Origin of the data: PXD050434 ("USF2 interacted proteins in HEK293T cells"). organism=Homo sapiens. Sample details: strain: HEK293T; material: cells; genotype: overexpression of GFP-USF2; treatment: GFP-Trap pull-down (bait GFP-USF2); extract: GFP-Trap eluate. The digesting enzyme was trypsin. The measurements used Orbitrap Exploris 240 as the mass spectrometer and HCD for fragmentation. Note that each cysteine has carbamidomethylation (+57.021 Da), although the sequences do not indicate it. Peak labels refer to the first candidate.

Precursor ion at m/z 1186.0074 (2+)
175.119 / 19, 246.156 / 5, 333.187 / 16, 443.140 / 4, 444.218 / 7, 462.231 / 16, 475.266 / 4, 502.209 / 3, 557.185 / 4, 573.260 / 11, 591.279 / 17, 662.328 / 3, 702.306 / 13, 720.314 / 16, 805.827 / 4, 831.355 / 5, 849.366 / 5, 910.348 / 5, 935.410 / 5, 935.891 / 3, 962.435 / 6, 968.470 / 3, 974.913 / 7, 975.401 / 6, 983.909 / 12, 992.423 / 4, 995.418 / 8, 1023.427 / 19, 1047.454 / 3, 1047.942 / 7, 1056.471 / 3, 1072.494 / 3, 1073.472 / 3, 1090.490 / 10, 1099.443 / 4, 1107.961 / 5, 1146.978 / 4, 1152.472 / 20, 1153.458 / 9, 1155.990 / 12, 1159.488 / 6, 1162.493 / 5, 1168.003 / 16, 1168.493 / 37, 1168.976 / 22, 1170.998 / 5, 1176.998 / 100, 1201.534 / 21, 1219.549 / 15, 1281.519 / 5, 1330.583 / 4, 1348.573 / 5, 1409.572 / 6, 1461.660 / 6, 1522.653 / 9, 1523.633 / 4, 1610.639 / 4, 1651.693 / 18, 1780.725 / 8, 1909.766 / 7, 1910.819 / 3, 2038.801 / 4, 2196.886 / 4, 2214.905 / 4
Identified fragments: 175.119 y1, 246.156 y2, 333.187 y3, 444.218 y4-18, 462.231 y4, 502.209 b4, 573.260 y5-18, 591.279 y5, 702.306 y6-18, 720.314 y6, 805.827 y13-18^2+, 831.355 y7-18, 849.366 y7, 910.348 b7, 935.410 y15^2+, 962.435 y8, 983.909 y16-17^2+, 992.423 y16^2+, 1023.427 b8, 1047.454 y17-18^2+, 1047.942 y17-17^2+, 1056.471 y17^2+, 1072.494 y9-18, 1073.472 y9-17, 1090.490 y9, 1152.472 b9, 1176.998 precursor-18^2+, 1201.534 y10-18, 1219.549 y10, 1281.519 b10, 1330.583 y11-18, 1348.573 y11, 1409.572 b11, 1461.660 y12, 1522.653 b12, 1610.639 y13-18, 1651.693 b13, 1780.725 b14, 1909.766 b15, 2038.801 b16, 2196.886 b18
Peptide candidates:
- MQQNIQELEEQLEEEESAR + a calcium ion in place of two protons (+37.947 Da) (site open) - good, 90%
Measured neutral mass: 2370.000 Da